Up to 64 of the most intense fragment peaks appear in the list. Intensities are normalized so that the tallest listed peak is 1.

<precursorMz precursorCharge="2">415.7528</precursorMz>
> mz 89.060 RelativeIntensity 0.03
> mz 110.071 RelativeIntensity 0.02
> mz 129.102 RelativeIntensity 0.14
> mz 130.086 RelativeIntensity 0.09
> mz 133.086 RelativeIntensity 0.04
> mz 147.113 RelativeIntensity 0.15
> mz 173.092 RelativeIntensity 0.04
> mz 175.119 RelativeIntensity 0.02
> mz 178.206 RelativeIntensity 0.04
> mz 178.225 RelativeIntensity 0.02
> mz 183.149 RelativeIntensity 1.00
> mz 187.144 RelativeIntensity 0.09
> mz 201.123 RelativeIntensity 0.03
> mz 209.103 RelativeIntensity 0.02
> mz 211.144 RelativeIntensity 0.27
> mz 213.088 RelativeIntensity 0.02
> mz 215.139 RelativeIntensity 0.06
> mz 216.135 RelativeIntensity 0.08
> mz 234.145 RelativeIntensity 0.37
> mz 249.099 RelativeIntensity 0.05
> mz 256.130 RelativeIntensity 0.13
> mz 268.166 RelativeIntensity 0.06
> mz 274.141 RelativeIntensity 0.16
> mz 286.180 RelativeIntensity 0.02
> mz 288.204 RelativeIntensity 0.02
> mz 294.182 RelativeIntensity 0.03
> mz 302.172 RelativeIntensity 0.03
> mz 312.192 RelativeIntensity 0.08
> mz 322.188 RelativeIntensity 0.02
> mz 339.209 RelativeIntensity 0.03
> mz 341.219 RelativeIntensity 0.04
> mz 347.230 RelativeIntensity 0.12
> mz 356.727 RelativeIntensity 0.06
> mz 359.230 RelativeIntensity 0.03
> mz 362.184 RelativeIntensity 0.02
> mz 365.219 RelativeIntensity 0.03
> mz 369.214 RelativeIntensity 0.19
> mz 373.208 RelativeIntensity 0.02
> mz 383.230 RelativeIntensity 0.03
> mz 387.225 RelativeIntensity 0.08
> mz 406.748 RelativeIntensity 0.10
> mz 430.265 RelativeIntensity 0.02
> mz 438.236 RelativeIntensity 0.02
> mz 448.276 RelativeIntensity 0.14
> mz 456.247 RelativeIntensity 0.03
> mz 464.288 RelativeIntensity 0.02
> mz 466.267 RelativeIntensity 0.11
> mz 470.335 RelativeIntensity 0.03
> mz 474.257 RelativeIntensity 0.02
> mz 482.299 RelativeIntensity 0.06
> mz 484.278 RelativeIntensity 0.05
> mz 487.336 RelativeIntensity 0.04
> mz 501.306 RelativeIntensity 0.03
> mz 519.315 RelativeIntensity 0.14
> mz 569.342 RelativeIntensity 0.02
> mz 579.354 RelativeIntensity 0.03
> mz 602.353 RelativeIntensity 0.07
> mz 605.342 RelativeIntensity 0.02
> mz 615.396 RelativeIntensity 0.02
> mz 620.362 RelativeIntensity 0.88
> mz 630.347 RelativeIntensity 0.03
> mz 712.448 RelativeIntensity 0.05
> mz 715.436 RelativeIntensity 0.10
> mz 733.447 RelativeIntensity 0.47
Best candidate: PLTATISK
Probability: 0.99
Next best: nothing close
Modified residues: none; Monoisotopic mass: 829.4909 Da; Precursor mass error: +0.2 ppm; Observed mass: 829.491 Da; Termini: one end was not made by the enzyme
Fragment matches:
mz,ion
129.10,y1-18
130.09,y1-17
147.11,y1
173.09,TA internal
183.15,a2
187.14,LT-28 internal
201.12,IS internal
211.14,b2
215.14,LT internal
216.14,y2-18
234.15,y2
256.13,TAT-18 internal
274.14,TAT internal
294.18,b3-18
302.17,y6-17^2+
312.19,b3
347.23,y3
365.22,b4-18
373.21,ATIS internal
383.23,b4
387.23,LTAT internal
406.75,precursor-18^2+
430.27,y4-18
448.28,y4
466.27,b5-18
484.28,b5
501.31,y5-18
519.32,y5
579.35,b6-18
602.35,y6-18
620.36,y6
715.44,y7-18
733.45,y7

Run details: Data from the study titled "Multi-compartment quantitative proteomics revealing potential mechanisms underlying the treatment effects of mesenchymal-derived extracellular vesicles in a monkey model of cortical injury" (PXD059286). The origin of the sample is Macaca mulatta. Sample conditions: material: depleted plasma; health: cortical injury of primary motor cortex; time: 14 days after injury (before second infusion). The digestion used trypsin. Spectra were acquired by HCD fragmentation; the instrument was Orbitrap Fusion Lumos.